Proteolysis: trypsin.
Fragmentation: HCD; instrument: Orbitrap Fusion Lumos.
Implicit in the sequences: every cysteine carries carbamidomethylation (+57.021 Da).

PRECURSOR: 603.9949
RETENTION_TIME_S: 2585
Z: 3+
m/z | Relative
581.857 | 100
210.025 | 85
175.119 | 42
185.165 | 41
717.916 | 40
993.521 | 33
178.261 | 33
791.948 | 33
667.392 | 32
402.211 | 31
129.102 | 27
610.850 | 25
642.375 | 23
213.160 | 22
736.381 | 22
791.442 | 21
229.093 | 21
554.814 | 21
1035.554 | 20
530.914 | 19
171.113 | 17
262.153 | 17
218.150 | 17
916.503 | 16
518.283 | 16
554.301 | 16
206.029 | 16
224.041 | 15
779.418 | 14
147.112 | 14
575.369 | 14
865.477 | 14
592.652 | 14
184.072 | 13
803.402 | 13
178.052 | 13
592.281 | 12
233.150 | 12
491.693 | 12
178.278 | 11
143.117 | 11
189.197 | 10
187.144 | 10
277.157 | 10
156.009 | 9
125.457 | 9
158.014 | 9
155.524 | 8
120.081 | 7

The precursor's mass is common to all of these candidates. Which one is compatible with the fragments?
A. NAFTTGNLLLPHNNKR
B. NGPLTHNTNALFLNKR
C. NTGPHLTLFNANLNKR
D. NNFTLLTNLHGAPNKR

NNFTLLTNLHGAPNKR (D).

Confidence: almost certain
Peak assignments:
120.081  immonium F
175.119  y1+
229.093  b2+
554.301  y10++
610.850  y11++
642.375  y6+
667.392  y12++
717.916  y13++
779.418  y7+
791.442  y14++
791.948  y14++ isotope